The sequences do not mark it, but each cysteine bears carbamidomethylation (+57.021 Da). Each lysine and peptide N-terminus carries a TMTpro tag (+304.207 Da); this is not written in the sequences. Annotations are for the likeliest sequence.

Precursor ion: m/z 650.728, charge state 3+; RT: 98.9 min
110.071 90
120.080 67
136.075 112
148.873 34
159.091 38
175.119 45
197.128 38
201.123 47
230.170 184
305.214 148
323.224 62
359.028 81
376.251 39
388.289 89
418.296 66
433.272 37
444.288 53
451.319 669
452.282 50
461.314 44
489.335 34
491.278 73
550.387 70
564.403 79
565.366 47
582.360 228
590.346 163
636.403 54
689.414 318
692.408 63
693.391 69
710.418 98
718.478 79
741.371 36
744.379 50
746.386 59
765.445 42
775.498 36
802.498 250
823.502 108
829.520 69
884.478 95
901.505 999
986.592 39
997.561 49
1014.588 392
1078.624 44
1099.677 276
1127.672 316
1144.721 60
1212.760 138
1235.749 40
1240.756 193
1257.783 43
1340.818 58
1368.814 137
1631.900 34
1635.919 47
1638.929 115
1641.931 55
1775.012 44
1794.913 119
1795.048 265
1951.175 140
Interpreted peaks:
mz,ion
901.51,b5
451.32,y1
1014.59,b6
1127.67,b7
1099.68,a7
582.36,y2
1240.76,b8
305.21,tag ion
1212.76,a8
1368.81,b9
823.50,y4
710.42,y3
884.48,b5-NH3
693.39,y3-NH3
692.41,y3-H2O
1340.82,a9
997.56,b6-NH3
461.31,b1
986.59,a6
197.13,int(PV)
Putative peptide: RPVEDLILQMK
Estimated probability: 99%
Not ruled out: none close
PTMs: only the fixed ones; Monoisotopic mass: 1949.1629 Da; Matched intensity: 54%; Backbone bonds with an ion: 7 of 10; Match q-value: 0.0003; Protein: DEAH (Asp-Glu-Ala-His) box polypeptide 37 (Dhx37, Q6NZL1); Residues: 696-706

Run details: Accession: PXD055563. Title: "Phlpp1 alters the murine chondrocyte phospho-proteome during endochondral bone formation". The sample under study is from Mus musculus. The sample: material: chondrocytes; extract: total protein (unenriched); fraction: 02. Peptides were produced with trypsin as the protease. Instrument for these spectra: Orbitrap Fusion Lumos.